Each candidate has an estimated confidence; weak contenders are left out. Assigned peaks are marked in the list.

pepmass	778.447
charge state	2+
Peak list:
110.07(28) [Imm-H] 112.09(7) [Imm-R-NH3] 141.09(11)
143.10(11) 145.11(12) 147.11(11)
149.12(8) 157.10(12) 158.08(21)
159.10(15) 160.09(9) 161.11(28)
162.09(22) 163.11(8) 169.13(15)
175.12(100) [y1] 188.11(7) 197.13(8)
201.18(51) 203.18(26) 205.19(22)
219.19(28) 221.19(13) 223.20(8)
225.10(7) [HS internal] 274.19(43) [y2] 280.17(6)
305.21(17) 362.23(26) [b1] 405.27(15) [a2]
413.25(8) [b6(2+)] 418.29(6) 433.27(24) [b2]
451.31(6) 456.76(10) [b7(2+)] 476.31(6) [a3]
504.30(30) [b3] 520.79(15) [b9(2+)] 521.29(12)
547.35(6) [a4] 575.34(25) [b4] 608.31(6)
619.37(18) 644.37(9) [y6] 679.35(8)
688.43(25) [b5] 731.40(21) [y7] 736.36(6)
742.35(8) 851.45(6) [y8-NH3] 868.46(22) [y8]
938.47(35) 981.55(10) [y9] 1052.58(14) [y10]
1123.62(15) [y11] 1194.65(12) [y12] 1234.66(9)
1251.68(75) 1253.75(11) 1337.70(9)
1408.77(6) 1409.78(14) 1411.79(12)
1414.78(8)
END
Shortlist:
  [+304.2054]-GAAALHSAGIEVR: almost certain, 99%
Mods: an iTRAQ 8-plex tag on the N-terminus; Backbone bonds with an ion: 10 of 12; Protein: CMP/dCMP-type deaminase domain-containing protein (PHATRDRAFT_46623, B7G1W7); Location: 233-245; Protein's organism: Phaeodactylum tricornutum; Residues the ladder does not order: A8-G9, I10-E11

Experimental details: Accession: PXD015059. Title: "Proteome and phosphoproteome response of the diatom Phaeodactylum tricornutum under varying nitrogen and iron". Taxon: Phaeodactylum tricornutum. Conditions of this sample: material: cells. The protein sample was treated with trypsin for digestion. Run on LTQ Orbitrap Velos.